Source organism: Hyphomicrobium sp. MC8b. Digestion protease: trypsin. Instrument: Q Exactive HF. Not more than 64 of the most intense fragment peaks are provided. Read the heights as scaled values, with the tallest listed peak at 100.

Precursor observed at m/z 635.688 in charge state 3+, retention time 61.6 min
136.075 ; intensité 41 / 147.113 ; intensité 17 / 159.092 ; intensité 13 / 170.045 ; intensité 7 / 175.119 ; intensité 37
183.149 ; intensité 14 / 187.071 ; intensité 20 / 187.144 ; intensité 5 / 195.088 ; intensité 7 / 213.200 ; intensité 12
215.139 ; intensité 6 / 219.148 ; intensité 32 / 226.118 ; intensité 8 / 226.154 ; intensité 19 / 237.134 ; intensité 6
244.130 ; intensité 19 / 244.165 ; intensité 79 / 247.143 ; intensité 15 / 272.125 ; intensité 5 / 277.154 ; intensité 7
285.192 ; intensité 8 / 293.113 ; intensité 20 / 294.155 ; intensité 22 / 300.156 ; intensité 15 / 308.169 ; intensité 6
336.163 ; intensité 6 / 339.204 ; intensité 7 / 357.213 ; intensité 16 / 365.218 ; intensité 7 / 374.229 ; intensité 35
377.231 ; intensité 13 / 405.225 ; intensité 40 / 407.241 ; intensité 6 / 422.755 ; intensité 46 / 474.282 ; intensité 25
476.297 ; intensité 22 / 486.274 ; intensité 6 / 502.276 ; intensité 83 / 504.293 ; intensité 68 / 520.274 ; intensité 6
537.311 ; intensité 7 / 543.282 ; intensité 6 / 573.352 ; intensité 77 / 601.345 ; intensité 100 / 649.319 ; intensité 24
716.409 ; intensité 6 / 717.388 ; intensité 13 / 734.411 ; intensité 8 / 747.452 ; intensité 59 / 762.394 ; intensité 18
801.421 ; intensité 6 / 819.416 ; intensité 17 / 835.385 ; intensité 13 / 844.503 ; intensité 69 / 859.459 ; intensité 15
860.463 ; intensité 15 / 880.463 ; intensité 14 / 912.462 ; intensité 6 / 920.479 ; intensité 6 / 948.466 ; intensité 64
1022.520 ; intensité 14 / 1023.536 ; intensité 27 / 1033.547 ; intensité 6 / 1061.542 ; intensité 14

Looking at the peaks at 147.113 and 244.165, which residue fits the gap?
For a gap of 97.052, the match is proline (P), with residue mass 97.053.

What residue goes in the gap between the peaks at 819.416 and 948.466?
The spacing comes out at 129.050. That corresponds to glutamate (E), residue mass 129.043.

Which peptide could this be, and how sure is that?
KDLYEIGEIPPLGHVPK
Assignment confidence: 0.99

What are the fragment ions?
136.075 immonium Y, 147.113 y1, 226.118 b2-H2O, 226.154 y2-H2O, 244.130 b2, 244.165 y2, 294.155 int. GHV, 300.156 int. EIG, 308.169 int. LGH, 339.204 b3-H2O, 357.213 b3, 365.218 int. PPLG, 374.229 y7^2, 405.225 int. PLGH, 407.241 int. LGHV, 422.755 y8^2, 502.276 int. PPLGH, 504.293 int. PLGHV, 520.274 b4, 537.311 y5, 601.345 int. PPLGHV, 649.319 b5, 734.411 a6, 747.452 y7, 762.394 b6, 801.421 b7-H2O, 819.416 b7, 844.503 y8, 880.463 y16-NH3^2, 948.466 b8, 1061.542 b9

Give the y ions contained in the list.
y1, y2, y5, y7 and y8.

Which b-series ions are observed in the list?
b2, b3, b4, b5, b6, b7, b8 and b9.

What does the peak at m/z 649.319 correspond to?
The ion b5 accounts for m/z 649.319: the first 5 residues (KDLYE), charge 1+.

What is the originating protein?
Crotonyl-CoA carboxylase/reductase (SAMN04488557_0099, A0A1I7MTN1, Hyphomicrobium facile), residues 23 to 39 (not unique: other genes encoding it, 1).